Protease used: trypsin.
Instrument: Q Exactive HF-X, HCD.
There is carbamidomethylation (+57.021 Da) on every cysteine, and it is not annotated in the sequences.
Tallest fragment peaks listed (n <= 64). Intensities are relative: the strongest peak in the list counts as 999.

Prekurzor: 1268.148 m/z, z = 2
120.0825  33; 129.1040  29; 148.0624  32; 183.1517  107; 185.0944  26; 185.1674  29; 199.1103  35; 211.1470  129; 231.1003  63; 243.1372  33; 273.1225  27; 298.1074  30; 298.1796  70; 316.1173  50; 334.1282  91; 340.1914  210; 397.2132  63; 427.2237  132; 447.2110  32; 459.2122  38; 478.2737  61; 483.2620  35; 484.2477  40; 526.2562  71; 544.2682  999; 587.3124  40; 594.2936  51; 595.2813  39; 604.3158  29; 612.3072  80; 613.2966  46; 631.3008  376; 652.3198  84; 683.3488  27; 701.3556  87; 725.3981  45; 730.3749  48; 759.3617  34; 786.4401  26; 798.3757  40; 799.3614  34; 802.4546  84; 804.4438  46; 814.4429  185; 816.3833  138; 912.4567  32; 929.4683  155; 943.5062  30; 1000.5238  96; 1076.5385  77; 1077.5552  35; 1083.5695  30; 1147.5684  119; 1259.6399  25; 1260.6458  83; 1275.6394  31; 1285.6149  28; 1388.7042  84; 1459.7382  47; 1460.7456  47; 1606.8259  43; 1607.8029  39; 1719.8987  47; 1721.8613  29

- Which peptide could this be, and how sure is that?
  TEIDKNIWM[Oxidation]LQAFLGQSPLEGE
Confidence: 99%

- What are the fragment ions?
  {"120.08": "F immonium", "148.06": "y1", "183.15": "PL-CO internal", "185.09": "SP internal", "211.15": "PL internal", "231.10": "b2", "243.14": "EI internal", "273.12": "GQS internal", "298.18": "SPL internal", "316.12": "y3-H2O", "334.13": "y3", "340.19": "PLE internal", "397.21": "PLEG internal", "427.22": "SPLE internal", "447.21": "y4", "459.21": "b4", "526.26": "y5-H2O", "544.27": "y5", "587.31": "b5", "613.30": "y6-H2O", "631.30": "y6", "683.35": "b6-H2O", "701.36": "b6", "730.37": "b12++", "759.36": "y7", "786.44": "a7", "798.38": "y8-H2O", "799.36": "y8-NH3", "814.44": "b7", "816.38": "y8", "929.47": "y9", "1000.52": "b8", "1076.54": "y10", "1147.57": "y11", "1260.65": "b10", "1275.64": "y12", "1388.70": "b11", "1459.74": "b12", "1460.75": "b12 isotope", "1606.83": "b13", "1719.90": "b14"}

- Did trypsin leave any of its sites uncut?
  Missed after K5; count 1.

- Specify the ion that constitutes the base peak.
  m/z 544.2682 = y5; the last 5 residues (PLEGE), charge 1+.

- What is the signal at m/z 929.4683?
  The ion y9 accounts for m/z 929.4683: the last 9 residues (LGQSPLEGE), charge 1+.